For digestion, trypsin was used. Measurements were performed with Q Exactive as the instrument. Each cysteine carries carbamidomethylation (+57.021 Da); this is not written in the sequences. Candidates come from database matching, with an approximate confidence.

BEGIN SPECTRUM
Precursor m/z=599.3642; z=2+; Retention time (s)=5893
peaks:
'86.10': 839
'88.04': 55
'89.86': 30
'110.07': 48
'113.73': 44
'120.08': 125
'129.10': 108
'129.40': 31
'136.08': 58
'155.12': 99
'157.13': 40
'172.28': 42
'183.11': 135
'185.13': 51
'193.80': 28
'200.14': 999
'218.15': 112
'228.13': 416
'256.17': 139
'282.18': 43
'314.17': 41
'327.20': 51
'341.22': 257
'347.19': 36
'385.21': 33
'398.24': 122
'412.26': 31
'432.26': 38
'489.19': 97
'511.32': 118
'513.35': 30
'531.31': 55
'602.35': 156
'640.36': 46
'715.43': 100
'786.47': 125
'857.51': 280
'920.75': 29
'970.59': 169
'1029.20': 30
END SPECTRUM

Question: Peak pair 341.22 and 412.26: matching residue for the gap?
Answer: A residue mass of 71.04, that of alanine (A), matches the observed gap of 71.04.

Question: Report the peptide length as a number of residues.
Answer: Length: 12 residues.

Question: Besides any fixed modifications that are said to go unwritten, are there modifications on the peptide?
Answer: No, there is none to report.

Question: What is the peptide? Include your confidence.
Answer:
#1 NLLAAIAALEAK: near certain, 99%

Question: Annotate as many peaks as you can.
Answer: a2 200.14 | imm(L/I) 86.10 | b2 228.13 | y9 857.51 | b3 341.22 | y10 970.59 | y6 602.35 | int(LAA) 256.17 | y8 786.47 | y2 218.15 | y1-H2O 129.10 | y7 715.43 | y5 531.31 | int(LA) 185.13 | int(AAIA) 327.20 | int(ALE) 314.17 | int(LA-CO) 157.13 | y3 347.19 | int(AALE) 385.21 | b4 412.26

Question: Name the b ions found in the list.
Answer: b2, b3 and b4.

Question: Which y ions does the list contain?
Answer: y2, y3, y5, y6, y7, y8, y9 and y10.

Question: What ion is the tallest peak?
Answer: m/z: 200.14 | Ion: a2 | Description: the first 2 residues (NL), charge 1+, minus CO

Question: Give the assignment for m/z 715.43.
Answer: The peak at m/z 715.43 is assigned to y7, which represents the last 7 residues (IAALEAK), charge 1+.